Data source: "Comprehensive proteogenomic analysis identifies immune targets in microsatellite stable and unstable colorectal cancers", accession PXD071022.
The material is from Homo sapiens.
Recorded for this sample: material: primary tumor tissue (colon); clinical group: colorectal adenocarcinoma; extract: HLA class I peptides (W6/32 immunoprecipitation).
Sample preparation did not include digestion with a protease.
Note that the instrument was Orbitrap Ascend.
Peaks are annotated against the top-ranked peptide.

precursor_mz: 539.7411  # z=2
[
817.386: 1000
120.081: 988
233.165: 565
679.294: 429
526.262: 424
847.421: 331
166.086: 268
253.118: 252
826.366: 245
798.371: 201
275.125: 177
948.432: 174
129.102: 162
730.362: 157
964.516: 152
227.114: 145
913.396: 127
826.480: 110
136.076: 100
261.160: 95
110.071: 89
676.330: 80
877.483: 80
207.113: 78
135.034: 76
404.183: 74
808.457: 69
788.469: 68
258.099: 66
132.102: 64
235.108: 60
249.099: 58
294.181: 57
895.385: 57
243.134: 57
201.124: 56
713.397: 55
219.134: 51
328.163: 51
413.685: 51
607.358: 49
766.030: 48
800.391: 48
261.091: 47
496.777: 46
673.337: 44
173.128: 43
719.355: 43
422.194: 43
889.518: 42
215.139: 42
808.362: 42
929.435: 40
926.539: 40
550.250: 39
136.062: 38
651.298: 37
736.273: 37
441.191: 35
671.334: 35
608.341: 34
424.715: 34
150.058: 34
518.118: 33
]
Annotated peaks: 120.081 is F immonium, 679.294 is b5+, 166.086 is y1+, 253.118 is y2+, 826.366 is b6+, 798.371 is a6+, 275.125 is b2+, 913.396 is b7+, 110.071 is H immonium, 404.183 is b3-H2O+, 235.108 is y2-H2O+, 895.385 is b7-H2O+, 413.685 is b6++, 422.194 is b3+, 550.250 is b4+, 651.298 is a5+
Best hit: HHFQEFSF, very high, 99%
Monoisotopic mass: 1077.4668 Da; Source protein: DnaJ homolog subfamily B member 9 (DNAJB9, Q9UBS3); Protein positions: 154-161; Species: Homo sapiens; Observed mass: 1077.468 Da; Order taken from the database: none